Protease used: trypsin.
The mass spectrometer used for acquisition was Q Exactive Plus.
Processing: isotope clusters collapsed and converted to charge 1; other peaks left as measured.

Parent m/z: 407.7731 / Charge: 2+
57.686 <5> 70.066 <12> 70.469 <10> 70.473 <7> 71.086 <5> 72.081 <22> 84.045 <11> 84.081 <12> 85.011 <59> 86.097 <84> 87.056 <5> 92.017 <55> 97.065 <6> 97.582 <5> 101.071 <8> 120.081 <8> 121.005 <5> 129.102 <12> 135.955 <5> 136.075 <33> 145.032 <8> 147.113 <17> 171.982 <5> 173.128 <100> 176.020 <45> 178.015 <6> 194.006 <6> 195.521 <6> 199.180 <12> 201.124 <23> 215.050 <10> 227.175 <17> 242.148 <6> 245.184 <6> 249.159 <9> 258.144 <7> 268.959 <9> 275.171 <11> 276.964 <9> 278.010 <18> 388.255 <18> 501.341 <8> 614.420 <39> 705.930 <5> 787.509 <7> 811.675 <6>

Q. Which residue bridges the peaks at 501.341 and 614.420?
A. For a gap of 113.079, the match is leucine or isoleucine (L/I), with residue mass 113.084.

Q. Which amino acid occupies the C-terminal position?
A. The residue is lysine (K).

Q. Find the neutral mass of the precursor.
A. Neutral mass: 813.532 Da; formula: (m/z − 1.00728) × 2.

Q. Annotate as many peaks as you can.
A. y1 +K at 147.113, y2 +Q at 275.171, y3 +L at 388.255, y4 +L at 501.341, y5 +L at 614.420, b2 +SL at 201.124, y1-H2O at 129.102, y2-NH3 at 258.144, a2 at 173.128, imm Q-NH3 at 84.045, imm K-NH3 at 84.081, imm L/I at 86.097, imm Q at 101.071

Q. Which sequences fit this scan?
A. SLLLLQK
Confidence in the match: 85%
Also possible: none close

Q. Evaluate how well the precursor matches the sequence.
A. That is an error of -0.9 ppm, since the calculated m/z is 407.7735.

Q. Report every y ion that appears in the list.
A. y1, y2, y3, y4 and y5.

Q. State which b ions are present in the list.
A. b2.